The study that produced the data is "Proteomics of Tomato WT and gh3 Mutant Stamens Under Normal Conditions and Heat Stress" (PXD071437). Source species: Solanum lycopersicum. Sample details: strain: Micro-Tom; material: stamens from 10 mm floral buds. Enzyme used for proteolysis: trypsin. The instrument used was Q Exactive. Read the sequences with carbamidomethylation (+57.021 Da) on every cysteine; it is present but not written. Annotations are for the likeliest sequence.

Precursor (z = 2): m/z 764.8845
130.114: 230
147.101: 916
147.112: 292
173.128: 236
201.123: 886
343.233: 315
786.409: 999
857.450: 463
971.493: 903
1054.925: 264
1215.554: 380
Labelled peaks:
- 147.112: y1
- 173.128: a2
- 201.123: b2
- 343.233: y3
- 786.409: y7
- 857.450: y8
- 971.493: y9
- 1215.554: y11
Interpretation: LSLDENASQNNPVK
Estimated probability: 0.99
Mods: none
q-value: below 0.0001
Protein: TPX2 C-terminal domain-containing protein (LOC101261927, A0A3Q7GX12)
Location: 351-364